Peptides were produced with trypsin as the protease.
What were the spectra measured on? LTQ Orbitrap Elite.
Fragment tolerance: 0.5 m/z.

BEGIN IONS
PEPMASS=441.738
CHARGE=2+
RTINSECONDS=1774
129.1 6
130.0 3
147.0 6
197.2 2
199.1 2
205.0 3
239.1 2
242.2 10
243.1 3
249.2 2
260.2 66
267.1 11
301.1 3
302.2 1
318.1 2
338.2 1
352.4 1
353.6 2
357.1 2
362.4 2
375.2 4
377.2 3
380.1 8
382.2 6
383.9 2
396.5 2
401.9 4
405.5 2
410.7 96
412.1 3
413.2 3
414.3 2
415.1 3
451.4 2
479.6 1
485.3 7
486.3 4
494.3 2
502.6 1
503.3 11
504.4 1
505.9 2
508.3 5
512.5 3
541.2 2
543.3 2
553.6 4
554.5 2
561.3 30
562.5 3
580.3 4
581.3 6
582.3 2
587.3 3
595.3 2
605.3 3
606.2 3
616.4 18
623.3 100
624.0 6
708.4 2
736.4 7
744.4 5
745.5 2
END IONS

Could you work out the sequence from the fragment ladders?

Precursor m/z 441.738 at 2+ works out to 881.461 Da neutral mass.

y ladder from the C-terminus, baseline water + proton = 19.018:
y1 147.0: +128.0 = K/Q
y2 260.2: +113.2 = L/I
y3 375.2: +115.0 = D
y4 503.3: +128.1 = K/Q
y5 616.4: +113.1 = L/I
Delta (MH+ - last y): 266.1 = a gap consistent with E + H

b ions read from the N-terminal end; the starting point is a proton (1.007):
b2 267.1: +266.1 = a gap consistent with E + H
b3 380.1: +113.0 = L/I
b4 508.3: +128.2 = K/Q
b5 623.3: +115.0 = D
MH+ minus water minus the last b ion: 241.2 = a gap consistent with K/Q + L/I

These singly charged ions give only part of the sequence: [gap 266.1]L(K/Q)DL(K/Q). L stands for leucine or isoleucine, which have the same mass.

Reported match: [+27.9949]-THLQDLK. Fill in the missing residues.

Gap 266.1 -> [+27.9949]-TH (266.102)
Whole peptide: calculated 881.461 Da, measured 881.461.

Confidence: fairly high
Peak identities:
* 129.1 = y1-18
* 147.0 = y1
* 242.2 = y2-18
* 260.2 = y2
* 267.1 = b2
* 375.2 = y3
* 380.1 = b3
* 485.3 = y4-18
* 503.3 = y4
* 504.4 = y4+i
* 508.3 = b4
* 605.3 = b5-18
* 606.2 = b5-17
* 616.4 = y5
* 623.3 = b5